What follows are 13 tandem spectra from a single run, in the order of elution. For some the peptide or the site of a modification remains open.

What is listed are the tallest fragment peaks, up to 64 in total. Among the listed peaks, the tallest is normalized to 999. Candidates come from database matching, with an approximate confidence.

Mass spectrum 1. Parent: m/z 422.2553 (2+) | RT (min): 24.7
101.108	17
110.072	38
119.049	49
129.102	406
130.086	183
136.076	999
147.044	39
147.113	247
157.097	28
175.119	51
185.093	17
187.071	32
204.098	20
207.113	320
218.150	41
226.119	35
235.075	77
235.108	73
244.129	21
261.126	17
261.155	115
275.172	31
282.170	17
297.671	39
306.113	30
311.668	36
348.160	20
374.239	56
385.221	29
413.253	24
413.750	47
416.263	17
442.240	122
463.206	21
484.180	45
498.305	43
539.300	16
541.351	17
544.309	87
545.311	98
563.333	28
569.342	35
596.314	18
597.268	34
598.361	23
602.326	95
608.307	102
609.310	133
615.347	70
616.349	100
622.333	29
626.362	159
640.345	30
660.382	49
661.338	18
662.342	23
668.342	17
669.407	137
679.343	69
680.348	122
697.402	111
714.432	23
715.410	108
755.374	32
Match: RVELAGAK - 80%; other - 20%
Identified fragments: y1-18 129.102 | y1 147.113 | y1-17 130.086 | b6 626.362 | a7 669.407 | b7 697.402 | b4 498.305 | y2 218.150 | b5 569.342 | y3 275.172 | b3 385.221 | precursor-18^2 413.253 | imm. K 101.108 | a5 541.351

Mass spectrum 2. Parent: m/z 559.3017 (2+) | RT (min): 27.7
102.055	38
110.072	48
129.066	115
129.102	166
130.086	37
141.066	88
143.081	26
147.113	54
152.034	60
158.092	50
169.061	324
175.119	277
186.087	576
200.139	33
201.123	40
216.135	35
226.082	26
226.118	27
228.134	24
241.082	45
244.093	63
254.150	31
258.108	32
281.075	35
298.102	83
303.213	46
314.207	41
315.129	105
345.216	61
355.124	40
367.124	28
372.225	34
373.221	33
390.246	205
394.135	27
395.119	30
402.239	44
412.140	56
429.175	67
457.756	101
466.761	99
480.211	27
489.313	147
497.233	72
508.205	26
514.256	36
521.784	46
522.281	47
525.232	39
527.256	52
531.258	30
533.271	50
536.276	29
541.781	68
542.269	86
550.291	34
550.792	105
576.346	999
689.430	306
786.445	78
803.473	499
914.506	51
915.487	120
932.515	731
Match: no reliable match

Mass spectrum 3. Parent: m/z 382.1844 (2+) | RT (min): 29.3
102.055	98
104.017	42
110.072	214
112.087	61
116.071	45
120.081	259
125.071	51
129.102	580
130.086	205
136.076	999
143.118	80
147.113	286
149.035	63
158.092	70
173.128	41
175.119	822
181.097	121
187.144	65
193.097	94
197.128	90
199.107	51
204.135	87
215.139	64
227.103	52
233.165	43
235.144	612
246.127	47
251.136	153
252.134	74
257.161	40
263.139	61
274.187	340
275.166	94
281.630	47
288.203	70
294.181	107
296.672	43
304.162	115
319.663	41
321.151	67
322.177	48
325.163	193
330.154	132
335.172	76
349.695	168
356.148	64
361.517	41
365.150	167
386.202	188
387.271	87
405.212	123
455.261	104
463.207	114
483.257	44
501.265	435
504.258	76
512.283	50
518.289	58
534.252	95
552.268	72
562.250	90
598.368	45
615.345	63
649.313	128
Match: no confident match

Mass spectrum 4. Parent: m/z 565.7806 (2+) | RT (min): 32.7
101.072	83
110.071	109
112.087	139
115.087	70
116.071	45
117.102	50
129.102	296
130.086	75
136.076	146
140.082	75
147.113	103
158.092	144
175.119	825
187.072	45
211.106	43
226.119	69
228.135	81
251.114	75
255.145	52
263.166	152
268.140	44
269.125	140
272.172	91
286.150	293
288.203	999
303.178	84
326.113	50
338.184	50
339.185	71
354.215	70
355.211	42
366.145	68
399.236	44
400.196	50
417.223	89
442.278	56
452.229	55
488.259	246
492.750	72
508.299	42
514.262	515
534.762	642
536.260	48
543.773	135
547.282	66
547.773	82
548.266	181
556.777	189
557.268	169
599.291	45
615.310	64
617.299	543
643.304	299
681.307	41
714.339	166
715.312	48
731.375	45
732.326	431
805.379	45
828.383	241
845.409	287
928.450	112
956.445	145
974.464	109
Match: unidentified

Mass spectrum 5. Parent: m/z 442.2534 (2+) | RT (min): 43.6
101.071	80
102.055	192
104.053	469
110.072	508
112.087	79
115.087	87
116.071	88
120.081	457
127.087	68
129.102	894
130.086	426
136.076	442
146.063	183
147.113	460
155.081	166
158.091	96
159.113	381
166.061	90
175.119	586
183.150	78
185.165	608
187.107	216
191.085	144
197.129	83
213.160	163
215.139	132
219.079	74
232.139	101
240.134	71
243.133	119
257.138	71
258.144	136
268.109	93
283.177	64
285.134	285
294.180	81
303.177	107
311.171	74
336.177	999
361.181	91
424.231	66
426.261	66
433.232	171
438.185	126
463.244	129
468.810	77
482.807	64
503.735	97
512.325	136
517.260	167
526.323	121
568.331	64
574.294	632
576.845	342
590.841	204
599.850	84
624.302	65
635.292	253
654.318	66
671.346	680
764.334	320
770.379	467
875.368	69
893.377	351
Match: VIPGGVADR - 55%; other - 45%
Identified fragments: y7^2 336.177 | y7 671.346 | y6 574.294 | a2 185.165 | y1 175.119 | b2 213.160 | y1-17 158.091 | y3 361.181 | imm. R-17 112.087 | int. PGGV 311.171 | y7-17 654.318
Probable co-eluting peptide: MSVIEEGDC(cam)KR/3 at m/z 441.87, with b2 219.079 | y3 463.244 | y5 635.292 | y6 764.334 | y7 893.377

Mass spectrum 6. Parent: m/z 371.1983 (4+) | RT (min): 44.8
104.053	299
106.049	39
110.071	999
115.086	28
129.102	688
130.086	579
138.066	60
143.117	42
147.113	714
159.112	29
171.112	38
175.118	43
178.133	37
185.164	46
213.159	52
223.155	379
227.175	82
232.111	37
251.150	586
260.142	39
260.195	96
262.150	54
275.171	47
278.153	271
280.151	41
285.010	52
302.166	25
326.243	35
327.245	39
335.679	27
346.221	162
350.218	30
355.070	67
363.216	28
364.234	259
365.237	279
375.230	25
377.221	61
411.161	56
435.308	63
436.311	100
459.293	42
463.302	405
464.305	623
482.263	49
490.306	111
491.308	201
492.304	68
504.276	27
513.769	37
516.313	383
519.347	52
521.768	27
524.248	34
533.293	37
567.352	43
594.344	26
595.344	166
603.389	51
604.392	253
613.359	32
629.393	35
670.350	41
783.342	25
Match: unknown

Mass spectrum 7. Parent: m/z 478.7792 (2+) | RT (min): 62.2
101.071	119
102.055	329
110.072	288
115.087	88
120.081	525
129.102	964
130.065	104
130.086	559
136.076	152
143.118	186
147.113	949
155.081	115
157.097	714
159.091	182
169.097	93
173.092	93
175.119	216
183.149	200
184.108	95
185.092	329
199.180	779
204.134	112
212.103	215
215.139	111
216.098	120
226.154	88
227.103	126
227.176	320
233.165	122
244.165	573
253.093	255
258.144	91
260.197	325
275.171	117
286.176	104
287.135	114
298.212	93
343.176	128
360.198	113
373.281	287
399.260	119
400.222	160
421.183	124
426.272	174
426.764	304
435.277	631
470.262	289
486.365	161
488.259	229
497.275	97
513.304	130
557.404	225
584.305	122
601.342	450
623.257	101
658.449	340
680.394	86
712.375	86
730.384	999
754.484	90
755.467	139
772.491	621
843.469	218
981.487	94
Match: LLELQNAR - 95%
Modifications: none
Formula: C41H73N13O13
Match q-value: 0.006
From protein: Threonine--tRNA ligase, mitochondrial (Tars2, Q3UQ84)
Identified fragments: y6 730.384 | a2 199.180 | y5 601.342 | imm. E 102.055 | b2 227.176 | precursor-17^2 470.262 | y4 488.259 | y7 843.469 | y1 175.119 | y3-17 343.176 | imm. Q 101.071 | y3 360.198 | y6-18 712.375
Probable co-eluting peptide: SPNTAILIK/2 at m/z 478.79, with y1 147.113 | b2 185.092 | y2 260.197 | y3 373.281 | y4 486.365 | y5 557.404 | b6 584.305 | y6 658.449 | y7 772.491

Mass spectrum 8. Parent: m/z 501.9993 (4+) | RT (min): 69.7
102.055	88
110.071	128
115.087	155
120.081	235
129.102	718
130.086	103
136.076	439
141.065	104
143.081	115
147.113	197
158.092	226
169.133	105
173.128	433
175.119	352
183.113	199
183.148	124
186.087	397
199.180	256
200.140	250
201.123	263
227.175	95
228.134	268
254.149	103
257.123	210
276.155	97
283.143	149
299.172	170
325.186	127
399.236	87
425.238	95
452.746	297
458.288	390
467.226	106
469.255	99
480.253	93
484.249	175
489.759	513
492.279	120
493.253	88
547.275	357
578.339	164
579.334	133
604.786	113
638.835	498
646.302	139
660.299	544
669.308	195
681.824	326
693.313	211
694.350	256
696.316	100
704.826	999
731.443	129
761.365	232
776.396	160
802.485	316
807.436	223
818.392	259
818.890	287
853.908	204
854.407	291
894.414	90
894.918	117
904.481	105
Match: none found

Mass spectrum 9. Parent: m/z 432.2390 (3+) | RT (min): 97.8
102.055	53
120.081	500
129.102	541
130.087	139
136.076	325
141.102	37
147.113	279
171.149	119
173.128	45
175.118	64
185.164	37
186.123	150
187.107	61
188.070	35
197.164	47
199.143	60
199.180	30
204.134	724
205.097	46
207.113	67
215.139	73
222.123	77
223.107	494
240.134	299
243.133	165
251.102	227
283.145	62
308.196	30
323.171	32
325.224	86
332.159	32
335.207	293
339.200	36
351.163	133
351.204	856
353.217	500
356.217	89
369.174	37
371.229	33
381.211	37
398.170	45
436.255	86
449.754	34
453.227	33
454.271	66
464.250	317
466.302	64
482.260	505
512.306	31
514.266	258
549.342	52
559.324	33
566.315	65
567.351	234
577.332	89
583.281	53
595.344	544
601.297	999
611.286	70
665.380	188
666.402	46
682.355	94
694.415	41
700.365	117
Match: unassigned

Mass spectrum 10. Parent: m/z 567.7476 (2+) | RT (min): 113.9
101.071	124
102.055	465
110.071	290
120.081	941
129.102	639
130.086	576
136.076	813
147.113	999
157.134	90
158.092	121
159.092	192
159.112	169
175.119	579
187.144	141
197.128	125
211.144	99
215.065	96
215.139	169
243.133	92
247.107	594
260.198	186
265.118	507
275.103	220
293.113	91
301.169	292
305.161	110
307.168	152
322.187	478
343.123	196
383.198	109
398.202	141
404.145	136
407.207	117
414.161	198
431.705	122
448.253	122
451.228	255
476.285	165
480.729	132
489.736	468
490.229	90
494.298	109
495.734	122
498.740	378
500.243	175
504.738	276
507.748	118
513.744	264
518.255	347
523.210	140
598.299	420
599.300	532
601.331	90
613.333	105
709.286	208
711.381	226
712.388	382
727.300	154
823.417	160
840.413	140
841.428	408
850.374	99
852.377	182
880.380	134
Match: no peptide assigned

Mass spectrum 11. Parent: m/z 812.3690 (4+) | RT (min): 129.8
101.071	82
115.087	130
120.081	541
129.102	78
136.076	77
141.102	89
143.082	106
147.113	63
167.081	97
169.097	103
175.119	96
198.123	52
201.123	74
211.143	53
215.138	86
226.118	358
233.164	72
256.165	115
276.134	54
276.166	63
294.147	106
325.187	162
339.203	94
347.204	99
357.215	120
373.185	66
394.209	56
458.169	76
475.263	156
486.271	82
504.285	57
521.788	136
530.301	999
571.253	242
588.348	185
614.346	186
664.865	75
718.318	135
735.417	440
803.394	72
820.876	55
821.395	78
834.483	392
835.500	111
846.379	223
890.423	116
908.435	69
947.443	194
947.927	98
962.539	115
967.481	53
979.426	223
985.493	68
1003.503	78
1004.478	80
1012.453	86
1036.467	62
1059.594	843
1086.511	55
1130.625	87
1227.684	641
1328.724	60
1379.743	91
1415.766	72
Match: unassigned
Seems to contain ions of: AAITFSTESLSTPAPQVFLQATR/3 at m/z 812.76, with b2 143.082 | y1 175.119 | b3 256.165 | y2 276.166 | y3 347.204 | b4 357.215 | y4 475.263 | b5 504.285 | y5 588.348 | y6 735.417 | y7 834.483 | b9 908.435 | y8 962.539 | y9 1059.594 | y10 1130.625 | y11 1227.684 | y12 1328.724 | y13 1415.766

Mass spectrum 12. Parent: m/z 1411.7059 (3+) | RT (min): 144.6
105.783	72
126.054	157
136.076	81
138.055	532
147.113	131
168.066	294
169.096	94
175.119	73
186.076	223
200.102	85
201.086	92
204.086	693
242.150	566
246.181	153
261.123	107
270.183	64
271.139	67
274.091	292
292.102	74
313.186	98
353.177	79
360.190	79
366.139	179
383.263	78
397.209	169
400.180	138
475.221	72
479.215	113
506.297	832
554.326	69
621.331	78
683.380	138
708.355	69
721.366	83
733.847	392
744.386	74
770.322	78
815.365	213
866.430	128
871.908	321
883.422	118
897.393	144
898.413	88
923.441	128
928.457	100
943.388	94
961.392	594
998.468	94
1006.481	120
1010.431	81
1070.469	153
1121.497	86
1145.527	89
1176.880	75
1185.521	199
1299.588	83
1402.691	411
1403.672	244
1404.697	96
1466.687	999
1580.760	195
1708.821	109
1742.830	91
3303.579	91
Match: no reliable match

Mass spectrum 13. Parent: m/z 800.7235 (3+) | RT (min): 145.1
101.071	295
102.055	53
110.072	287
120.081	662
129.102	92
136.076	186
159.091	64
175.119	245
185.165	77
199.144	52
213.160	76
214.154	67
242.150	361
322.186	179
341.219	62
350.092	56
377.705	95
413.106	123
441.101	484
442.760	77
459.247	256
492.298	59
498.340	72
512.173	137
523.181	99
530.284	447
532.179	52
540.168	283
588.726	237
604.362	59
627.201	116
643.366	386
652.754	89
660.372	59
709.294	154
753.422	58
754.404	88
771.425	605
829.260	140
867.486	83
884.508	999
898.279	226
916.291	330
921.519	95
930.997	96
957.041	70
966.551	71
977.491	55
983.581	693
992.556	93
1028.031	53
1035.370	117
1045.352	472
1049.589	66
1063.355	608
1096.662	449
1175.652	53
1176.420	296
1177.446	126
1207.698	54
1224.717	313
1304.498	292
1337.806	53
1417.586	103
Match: no peptide assigned

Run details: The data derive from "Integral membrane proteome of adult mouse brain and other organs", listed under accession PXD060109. The sample analysed here came from Mus musculus. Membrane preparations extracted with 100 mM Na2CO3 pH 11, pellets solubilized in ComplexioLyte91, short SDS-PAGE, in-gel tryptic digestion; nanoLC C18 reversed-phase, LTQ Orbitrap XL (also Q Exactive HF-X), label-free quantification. The sample: genotype: wild type; material: forebrain; extract: integral membrane fraction (carbonate-extracted); time: adult. Proteins were proteolysed with trypsin.